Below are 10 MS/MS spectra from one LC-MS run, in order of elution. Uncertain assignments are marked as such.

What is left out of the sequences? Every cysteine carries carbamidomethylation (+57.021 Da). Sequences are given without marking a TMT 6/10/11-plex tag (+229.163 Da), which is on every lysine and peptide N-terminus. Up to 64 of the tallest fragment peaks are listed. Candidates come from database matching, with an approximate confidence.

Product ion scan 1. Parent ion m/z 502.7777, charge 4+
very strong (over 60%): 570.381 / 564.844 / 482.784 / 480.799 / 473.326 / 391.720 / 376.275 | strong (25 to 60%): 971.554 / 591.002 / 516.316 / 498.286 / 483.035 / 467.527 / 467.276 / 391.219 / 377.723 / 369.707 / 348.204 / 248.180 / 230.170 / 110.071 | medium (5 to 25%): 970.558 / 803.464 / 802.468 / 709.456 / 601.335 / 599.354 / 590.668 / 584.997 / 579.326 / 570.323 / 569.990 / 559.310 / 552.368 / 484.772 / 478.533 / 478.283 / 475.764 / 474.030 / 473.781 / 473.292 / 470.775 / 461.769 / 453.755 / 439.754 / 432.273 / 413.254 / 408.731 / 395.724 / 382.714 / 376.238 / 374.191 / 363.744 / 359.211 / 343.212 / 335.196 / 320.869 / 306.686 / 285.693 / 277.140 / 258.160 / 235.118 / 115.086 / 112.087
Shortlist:
  ERPTS[Phospho]PAPHRPPK (confidence 0.90)
  ERPT[Phospho]SPAPHRPPK (confidence 0.10)
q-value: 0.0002
Neutral mass: 2007.082 Da
Order not shown by the fragments: T4-S5
Assignments, taking the likeliest candidate: 110.071 -> H immonium | 112.087 -> R-NH3 immonium | 230.170 -> intact tag | 235.118 -> int PH | 258.160 -> b2^2 | 285.693 -> y3^2 | 306.686 -> b3^2 | 320.869 -> y6^3 | 348.204 -> b4-H2O^2 | 359.211 -> b1 | 363.744 -> y4^2 | 376.275 -> y1 | 391.219 -> int PHR | 391.720 -> b5-H3PO4^2 | 432.273 -> y5^2 | 473.326 -> y2 | 475.764 -> b7-H3PO4^2 | 478.283 -> precursor-H3PO4^4 | 478.533 -> precursor-H3PO4^4+i | 480.799 -> y6^2 | 498.286 -> b2-NH3 | 516.316 -> y7^2 | 552.368 -> y3-H2O | 559.310 -> int PAPHR | 564.844 -> y8^2 | 570.381 -> y3 | 599.354 -> y9-H3PO4^2 | 709.456 -> y4-NH3

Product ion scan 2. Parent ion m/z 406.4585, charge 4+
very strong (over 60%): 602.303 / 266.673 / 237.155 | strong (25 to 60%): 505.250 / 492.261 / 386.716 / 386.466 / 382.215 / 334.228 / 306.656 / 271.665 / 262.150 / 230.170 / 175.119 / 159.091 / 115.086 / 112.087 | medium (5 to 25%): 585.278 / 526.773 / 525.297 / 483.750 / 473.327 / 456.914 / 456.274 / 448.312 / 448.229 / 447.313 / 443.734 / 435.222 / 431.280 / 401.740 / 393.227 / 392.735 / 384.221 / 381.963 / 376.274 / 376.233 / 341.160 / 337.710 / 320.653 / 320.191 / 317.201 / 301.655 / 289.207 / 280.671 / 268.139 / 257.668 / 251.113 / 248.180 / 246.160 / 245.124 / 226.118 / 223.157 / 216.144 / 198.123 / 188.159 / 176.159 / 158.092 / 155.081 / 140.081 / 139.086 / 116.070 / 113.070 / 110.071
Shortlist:
  SRS[Phospho]PQRPGWSR (confidence 0.99)
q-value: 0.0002
Neutral mass: 1621.805 Da
Order not shown by the fragments: Q5-R6
Assignments: 112.087 -> R-NH3 immonium | 155.081 -> int PG | 158.092 -> y1-NH3 | 159.091 -> W immonium | 175.119 -> y1 | 198.123 -> int PQ-CO | 226.118 -> int PQ | 230.170 -> intact tag | 237.155 -> b2^2 | 245.124 -> y2-NH3 | 262.150 -> y2 | 271.665 -> b3-H3PO4^2 | 289.207 -> a1 | 301.655 -> y5^2 | 317.201 -> b1 | 320.191 -> b4-H3PO4^2 | 320.653 -> b3^2 | 341.160 -> int PGW | 381.963 -> precursor-H3PO4^4 | 384.221 -> b5-H3PO4^2 | 435.222 -> y7-NH3^2 | 443.734 -> y7^2 | 448.229 -> y3 | 456.274 -> b2-NH3 | 483.750 -> y8-NH3^2 | 492.261 -> y8^2 | 505.250 -> y4 | 526.773 -> y9-H3PO4^2 | 585.278 -> y5-NH3 | 602.303 -> y5

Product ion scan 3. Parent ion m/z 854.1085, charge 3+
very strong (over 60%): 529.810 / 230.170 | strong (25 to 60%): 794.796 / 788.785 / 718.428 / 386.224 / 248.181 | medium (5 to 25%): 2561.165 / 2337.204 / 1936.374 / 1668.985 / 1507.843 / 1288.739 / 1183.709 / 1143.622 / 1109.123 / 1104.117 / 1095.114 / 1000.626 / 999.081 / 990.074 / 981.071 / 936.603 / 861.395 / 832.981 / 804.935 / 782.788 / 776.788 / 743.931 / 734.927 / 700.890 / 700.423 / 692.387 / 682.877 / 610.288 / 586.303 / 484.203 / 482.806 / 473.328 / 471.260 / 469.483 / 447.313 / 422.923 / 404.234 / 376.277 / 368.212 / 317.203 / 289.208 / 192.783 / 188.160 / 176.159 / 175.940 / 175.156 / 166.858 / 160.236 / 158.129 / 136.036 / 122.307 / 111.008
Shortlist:
  SS[Phospho]PAAKPGST[Phospho]PSRPSSAK (confidence 0.55)
  SS[Phospho]PAAKPGS[Phospho]TPSRPSSAK (confidence 0.20)
  SSPAAKPGS[Phospho]T[Phospho]PSRPSSAK (confidence 0.10)
Neutral mass: 2559.304 Da
Assignments, taking the likeliest candidate: 230.170 -> intact tag | 289.208 -> a1 | 317.203 -> b1 | 376.277 -> y1 | 386.224 -> b2-H3PO4 | 447.313 -> y2 | 484.203 -> b2 | 529.810 -> y8^2 | 700.423 -> y5-H2O | 718.428 -> y5 | 990.074 -> y16-H3PO4^2

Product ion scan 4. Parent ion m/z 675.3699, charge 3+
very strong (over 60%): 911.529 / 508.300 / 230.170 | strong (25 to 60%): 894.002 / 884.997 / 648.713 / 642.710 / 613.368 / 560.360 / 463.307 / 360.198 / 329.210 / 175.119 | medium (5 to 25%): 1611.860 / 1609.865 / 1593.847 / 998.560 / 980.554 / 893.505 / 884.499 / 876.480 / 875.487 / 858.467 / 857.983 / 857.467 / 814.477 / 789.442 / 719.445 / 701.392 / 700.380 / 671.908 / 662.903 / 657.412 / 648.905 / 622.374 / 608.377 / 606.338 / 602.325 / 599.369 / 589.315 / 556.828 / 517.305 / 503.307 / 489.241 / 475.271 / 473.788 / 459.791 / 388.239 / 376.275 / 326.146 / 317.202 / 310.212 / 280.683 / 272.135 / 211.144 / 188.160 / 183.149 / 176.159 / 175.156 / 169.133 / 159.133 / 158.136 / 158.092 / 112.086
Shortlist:
  SASNKS[Phospho]PLVLEANR (confidence 0.99)
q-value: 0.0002
Neutral mass: 2023.088 Da
Order not shown by the fragments: A12-N13
Assignments: 112.086 -> R-NH3 immonium | 158.092 -> y1-NH3 | 175.119 -> y1 | 230.170 -> intact tag | 272.135 -> y2-NH3 | 310.212 -> int PLV | 317.202 -> b1 | 360.198 -> y3 | 388.239 -> b2 | 473.788 -> b5^2 | 475.271 -> b3 | 489.241 -> y4 | 508.300 -> b6-H3PO4^2 | 556.828 -> b7-H3PO4^2 | 589.315 -> b4 | 602.325 -> y5 | 613.368 -> b8-H3PO4^2 | 642.710 -> precursor-H3PO4^3 | 662.903 -> b9-H3PO4^2 | 701.392 -> y6 | 719.445 -> b10-H3PO4^2 | 814.477 -> y7 | 911.529 -> y8 | 980.554 -> y9-H3PO4

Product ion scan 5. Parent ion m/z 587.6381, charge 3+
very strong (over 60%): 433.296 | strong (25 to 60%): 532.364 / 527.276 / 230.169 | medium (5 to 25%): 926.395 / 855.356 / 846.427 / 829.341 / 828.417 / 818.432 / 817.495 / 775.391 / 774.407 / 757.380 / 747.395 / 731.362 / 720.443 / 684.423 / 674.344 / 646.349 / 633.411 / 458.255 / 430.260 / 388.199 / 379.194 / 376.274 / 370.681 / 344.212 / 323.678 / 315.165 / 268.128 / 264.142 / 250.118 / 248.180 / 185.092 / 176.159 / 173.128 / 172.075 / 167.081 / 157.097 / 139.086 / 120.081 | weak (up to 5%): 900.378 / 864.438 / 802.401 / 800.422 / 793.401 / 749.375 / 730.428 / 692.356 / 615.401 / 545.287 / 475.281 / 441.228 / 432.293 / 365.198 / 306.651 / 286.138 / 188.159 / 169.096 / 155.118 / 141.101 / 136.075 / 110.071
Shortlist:
  NNS[Phospho]FTAPSTVGK (confidence 0.85)
  NNSFT[Phospho]APSTVGK (confidence 0.15)
Neutral mass: 1759.892 Da
Order not shown by the fragments: S3-A6
Assignments, taking the likeliest candidate: 120.081 -> F immonium | 141.101 -> int AP-CO | 157.097 -> int VG | 167.081 -> int PS-H2O | 169.096 -> int AP | 185.092 -> int PS | 230.169 -> intact tag | 268.128 -> int PST-H2O | 286.138 -> int PST | 344.212 -> b1 | 376.274 -> y1 | 430.260 -> a2 | 433.296 -> y2 | 441.228 -> b2-NH3 | 458.255 -> b2 | 527.276 -> b3-H3PO4 | 532.364 -> y3 | 615.401 -> y4-H2O | 633.411 -> y4 | 674.344 -> b4-H3PO4 | 720.443 -> y5 | 775.391 -> b5-H3PO4 | 817.495 -> y6 | 846.427 -> b6-H3PO4 | 855.356 -> b5-H2O | 926.395 -> b6-H2O

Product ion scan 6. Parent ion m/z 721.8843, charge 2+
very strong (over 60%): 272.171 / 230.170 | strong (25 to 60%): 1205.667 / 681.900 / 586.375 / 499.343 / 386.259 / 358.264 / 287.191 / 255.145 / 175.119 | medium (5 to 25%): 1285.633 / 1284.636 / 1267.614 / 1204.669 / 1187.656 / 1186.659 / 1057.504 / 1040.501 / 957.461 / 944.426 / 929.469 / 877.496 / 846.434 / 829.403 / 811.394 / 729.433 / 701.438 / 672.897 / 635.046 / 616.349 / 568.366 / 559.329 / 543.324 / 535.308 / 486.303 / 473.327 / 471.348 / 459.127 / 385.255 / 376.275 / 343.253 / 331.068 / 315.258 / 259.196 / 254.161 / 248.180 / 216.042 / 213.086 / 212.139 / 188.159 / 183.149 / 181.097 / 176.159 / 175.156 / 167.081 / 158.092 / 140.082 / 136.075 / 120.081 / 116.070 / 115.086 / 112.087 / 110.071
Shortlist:
  GVISY[Phospho]QTLPR (confidence 0.99)
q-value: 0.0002
Neutral mass: 1441.754 Da
Order not shown by the fragments: none
Assignments: 112.087 -> R-NH3 immonium | 136.075 -> Y immonium | 158.092 -> y1-NH3 | 175.119 -> y1 | 216.042 -> Y(ph) immonium | 230.170 -> intact tag | 254.161 -> y2-H2O | 255.145 -> y2-NH3 | 259.196 -> a1 | 272.171 -> y2 | 287.191 -> b1 | 331.068 -> int SY[Phospho] | 358.264 -> a2 | 385.255 -> y3 | 386.259 -> b2 | 459.127 -> int SY[Phospho]Q | 471.348 -> a3 | 486.303 -> y4 | 499.343 -> b3 | 568.366 -> b4-H2O | 586.375 -> b4 | 672.897 -> precursor-H3PO4^2 | 811.394 -> b5-H2O | 829.403 -> b5 | 929.469 -> a6 | 944.426 -> y7 | 957.461 -> b6 | 1040.501 -> b7-H2O | 1057.504 -> y8

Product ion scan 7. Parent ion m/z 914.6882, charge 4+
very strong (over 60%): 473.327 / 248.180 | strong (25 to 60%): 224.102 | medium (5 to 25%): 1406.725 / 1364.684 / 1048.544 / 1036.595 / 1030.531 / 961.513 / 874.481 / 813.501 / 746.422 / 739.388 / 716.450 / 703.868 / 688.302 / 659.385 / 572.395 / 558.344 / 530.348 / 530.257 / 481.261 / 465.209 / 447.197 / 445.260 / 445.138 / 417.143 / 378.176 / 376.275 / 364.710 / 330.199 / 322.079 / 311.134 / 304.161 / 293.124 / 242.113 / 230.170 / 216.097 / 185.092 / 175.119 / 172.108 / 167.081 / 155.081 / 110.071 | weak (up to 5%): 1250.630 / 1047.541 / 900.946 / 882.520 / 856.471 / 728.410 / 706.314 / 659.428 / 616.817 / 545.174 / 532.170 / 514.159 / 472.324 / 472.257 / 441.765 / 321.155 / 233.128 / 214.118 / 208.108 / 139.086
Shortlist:
  TNLTSQSSTTNLPGS[Phospho]PGSPGSPGSPGS[Phospho]PGSVPK (confidence 0.25)
  TNLTSQSSTTNLPGSPGSPGS[Phospho]PGSPGS[Phospho]PGSVPK (confidence 0.25)
  TNLTSQSSTTNLPGSPGS[Phospho]PGSPGSPGS[Phospho]PGSVPK (confidence 0.25)
  TNLTSQSSTTNLPGSPGSPGSPGS[Phospho]PGS[Phospho]PGSVPK (confidence 0.25)
Neutral mass: 3654.724 Da
Assignments, taking the likeliest candidate: 155.081 -> int PG | 167.081 -> int SP-H2O | 185.092 -> int SP | 216.097 -> int SQ | 224.102 -> int PGS-H2O | 230.170 -> intact tag | 242.113 -> int PGS | 322.079 -> int PGS[Phospho] | 376.275 -> y1 | 441.765 -> y7-H3PO4^2 | 445.260 -> b2 | 473.327 -> y2 | 530.348 -> a3 | 558.344 -> b3 | 572.395 -> y3 | 659.385 -> b4 | 659.428 -> y4 | 716.450 -> y5 | 728.410 -> b5-H2O | 746.422 -> b5 | 813.501 -> y6 | 856.471 -> b6-H2O | 874.481 -> b6 | 882.520 -> y7-H3PO4 | 961.513 -> b7 | 1030.531 -> b8-H2O | 1036.595 -> y9-H3PO4 | 1048.544 -> b8 | 1250.630 -> b10 | 1364.684 -> b11

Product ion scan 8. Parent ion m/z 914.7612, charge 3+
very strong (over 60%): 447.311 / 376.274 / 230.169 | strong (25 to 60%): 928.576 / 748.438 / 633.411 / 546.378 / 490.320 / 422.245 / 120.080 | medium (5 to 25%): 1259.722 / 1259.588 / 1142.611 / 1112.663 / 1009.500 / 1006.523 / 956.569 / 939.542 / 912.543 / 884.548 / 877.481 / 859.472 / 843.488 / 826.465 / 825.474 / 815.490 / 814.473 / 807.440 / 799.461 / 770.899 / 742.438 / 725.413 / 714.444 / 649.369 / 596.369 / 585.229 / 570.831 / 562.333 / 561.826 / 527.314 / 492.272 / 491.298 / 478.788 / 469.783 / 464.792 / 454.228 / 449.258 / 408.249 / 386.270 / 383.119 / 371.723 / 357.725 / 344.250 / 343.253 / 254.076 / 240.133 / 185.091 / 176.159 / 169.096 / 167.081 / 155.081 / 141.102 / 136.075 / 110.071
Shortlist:
  RNLETLPSFS[Phospho]S[Phospho]DEEDSVAK (confidence 0.35)
  RNLETLPS[Phospho]FSS[Phospho]DEEDSVAK (confidence 0.30)
  RNLETLPS[Phospho]FS[Phospho]SDEEDSVAK (confidence 0.30)
Neutral mass: 2741.262 Da
Assignments, taking the likeliest candidate: 120.080 -> F immonium | 167.081 -> int PS-H2O | 185.091 -> int PS | 230.169 -> intact tag | 371.723 -> b4^2 | 376.274 -> y1 | 386.270 -> b1 | 422.245 -> b5^2 | 447.311 -> y2 | 469.783 -> b6-H2O^2 | 478.788 -> b6^2 | 527.314 -> b7^2 | 546.378 -> y3 | 561.826 -> b8-H2O^2 | 562.333 -> b8-H2O^2+i | 570.831 -> b8^2 | 596.369 -> b3-NH3 | 633.411 -> y4 | 714.444 -> a4 | 725.413 -> b4-NH3 | 742.438 -> b4 | 748.438 -> y5 | 815.490 -> a5 | 825.474 -> b5-H2O | 826.465 -> b5-NH3 | 843.488 -> b5 | 859.472 -> y6-H2O | 877.481 -> y6 | 928.576 -> a6 | 939.542 -> b6-NH3 | 956.569 -> b6 | 1006.523 -> y7

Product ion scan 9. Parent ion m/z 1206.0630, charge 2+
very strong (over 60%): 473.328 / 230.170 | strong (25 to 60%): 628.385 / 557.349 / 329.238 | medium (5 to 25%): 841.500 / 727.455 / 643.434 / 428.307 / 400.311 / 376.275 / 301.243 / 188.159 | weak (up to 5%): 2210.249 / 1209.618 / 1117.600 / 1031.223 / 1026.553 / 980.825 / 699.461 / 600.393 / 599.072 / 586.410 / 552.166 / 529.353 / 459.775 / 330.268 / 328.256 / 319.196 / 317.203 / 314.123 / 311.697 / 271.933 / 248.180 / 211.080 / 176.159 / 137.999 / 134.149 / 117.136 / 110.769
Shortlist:
  VVEAVNS[Phospho]DSDS[Phospho]EFGIPK (confidence 0.45)
  VVEAVNS[Phospho]DS[Phospho]DSEFGIPK (confidence 0.30)
  VVEAVNSDS[Phospho]DS[Phospho]EFGIPK (confidence 0.20)
Neutral mass: 2410.111 Da
Assignments, taking the likeliest candidate: 230.170 -> intact tag | 301.243 -> a1 | 329.238 -> b1 | 376.275 -> y1 | 400.311 -> a2 | 428.307 -> b2 | 473.328 -> y2 | 529.353 -> a3 | 557.349 -> b3 | 586.410 -> y3 | 600.393 -> a4 | 628.385 -> b4 | 643.434 -> y4 | 699.461 -> a5 | 727.455 -> b5 | 841.500 -> b6

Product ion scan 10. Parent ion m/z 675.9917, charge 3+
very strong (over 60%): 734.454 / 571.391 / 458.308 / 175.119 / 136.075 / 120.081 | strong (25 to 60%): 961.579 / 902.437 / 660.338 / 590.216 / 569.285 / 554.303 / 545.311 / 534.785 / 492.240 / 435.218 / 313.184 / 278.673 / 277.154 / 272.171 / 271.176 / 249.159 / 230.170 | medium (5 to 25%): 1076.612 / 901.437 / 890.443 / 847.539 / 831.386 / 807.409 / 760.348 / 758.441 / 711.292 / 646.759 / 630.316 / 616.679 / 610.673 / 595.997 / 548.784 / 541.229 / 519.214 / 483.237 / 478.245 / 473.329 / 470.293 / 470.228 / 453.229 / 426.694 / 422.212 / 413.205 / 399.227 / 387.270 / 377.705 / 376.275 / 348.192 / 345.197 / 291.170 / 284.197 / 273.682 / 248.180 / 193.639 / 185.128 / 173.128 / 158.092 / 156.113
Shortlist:
  RTS[Phospho]S[Phospho]EDNLYLAVLR (confidence 0.90)
  RT[Phospho]SS[Phospho]EDNLYLAVLR (confidence 0.10)
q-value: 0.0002
Neutral mass: 2024.953 Da
Order not shown by the fragments: T2-E5, V12-L13
Assignments, taking the likeliest candidate: 136.075 -> Y immonium | 158.092 -> y1-NH3 | 175.119 -> y1 | 185.128 -> int LA | 193.639 -> b1^2 | 230.170 -> intact tag | 249.159 -> int LY-CO | 271.176 -> y2-NH3 | 277.154 -> int LY | 278.673 -> b3-H3PO4^2 | 284.197 -> int LAV | 348.192 -> int YLA | 387.270 -> y3 | 426.694 -> b5-H3PO4^2 | 458.308 -> y4 | 470.293 -> b2-NH3 | 541.229 -> b7-H3PO4^2 | 571.391 -> y5 | 590.216 -> b7^2 | 646.759 -> b8^2 | 734.454 -> y6 | 847.539 -> y7 | 961.579 -> y8 | 1076.612 -> y9

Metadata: Species: Homo sapiens. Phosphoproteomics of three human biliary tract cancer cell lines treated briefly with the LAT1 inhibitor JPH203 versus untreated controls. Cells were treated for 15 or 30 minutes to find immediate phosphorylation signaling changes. Sample details: material: biliary tract cancer cells; strain: KKU-213; time: 30 min; extract: Fe(III)-IMAC phosphopeptide enrichment. Protein cleavage by trypsin. Spectrometer: Q Exactive.